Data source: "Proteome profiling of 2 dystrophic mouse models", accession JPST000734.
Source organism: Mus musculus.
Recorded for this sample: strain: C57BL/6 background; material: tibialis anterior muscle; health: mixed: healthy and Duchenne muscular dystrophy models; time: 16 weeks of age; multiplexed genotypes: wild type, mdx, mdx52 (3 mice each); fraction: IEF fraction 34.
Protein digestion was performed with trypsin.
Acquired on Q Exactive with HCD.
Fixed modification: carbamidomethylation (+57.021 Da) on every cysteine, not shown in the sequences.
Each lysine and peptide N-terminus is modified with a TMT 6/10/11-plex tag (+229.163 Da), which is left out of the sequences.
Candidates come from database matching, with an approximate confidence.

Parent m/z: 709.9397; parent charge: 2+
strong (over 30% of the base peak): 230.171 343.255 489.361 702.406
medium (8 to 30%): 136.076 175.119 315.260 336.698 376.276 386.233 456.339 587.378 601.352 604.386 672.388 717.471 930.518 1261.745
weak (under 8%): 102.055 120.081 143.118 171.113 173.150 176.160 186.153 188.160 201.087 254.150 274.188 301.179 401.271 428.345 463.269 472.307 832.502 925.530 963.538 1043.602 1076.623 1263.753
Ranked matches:
  LLMDIDLK - 99%
Modified residues: only the fixed ones; Molecular formula: C59[13C]8H117N11[15N]2O17S; Theoretical neutral mass: 1417.8620 Da; Error: +2.0 ppm; Bond coverage: 7 of 7; Protein's organism: Mus musculus; Observed mass: 1417.865 Da
Fragment matches:
- 376.276: y1
- 489.361: y2
- 604.386: y3
- 717.471: y4
- 832.502: y5
- 963.538: y6
- 1076.623: y7
- 343.255: b1
- 456.339: b2
- 587.378: b3
- 702.406: b4
- 930.518: b6
- 1043.602: b7
- 315.260: a1
- 428.345: a2
- 230.171: whole tag